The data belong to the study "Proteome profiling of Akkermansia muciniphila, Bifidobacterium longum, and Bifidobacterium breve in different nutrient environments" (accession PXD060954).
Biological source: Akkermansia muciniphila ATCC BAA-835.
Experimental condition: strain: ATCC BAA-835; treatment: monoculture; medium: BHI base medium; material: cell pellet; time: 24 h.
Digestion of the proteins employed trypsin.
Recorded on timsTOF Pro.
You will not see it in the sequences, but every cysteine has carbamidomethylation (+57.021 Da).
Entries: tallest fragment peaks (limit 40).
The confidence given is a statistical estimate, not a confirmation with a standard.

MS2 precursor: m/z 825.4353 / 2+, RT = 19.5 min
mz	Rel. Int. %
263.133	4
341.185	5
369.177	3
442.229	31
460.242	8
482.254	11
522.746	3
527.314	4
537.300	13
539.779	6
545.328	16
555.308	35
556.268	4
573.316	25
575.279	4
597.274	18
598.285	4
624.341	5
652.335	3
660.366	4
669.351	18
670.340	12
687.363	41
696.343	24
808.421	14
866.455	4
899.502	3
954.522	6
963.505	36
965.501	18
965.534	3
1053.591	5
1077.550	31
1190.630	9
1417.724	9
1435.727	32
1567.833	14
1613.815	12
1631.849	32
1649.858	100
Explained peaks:
mz,ion
597.274,y4
696.343,y5 +V
866.455,y7 +GL
963.505,y8 +P
482.254,y8 2+
1077.550,y9 +N
1190.630,y10 +I
1435.727,y13 +SGT
460.242,b5
573.316,b6 +I
687.363,b7 +N
954.522,b10 +PGL
1053.591,b11 +V
899.502,y8-CH4SO
1417.724,y13-H2O
341.185,b4-H2O
442.229,b5-H2O
555.308,b6-H2O
669.351,b7-H2O
670.340,b7-NH3
545.328,a6
1649.858,parent
ID: TLSGTINPGLVQM(ox)FR, confident
Mods: oxidation on M13 | Calculated monoisotopic mass: 1648.8607 Da | Precursor error: -2.8 ppm | Matched intensity: 76% | Bonds covered: 7 of 14 | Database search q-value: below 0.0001 | Source protein: Acetylglutamate kinase (argB, B2URE3) | Protein positions: 103-117 | Species: Akkermansia muciniphila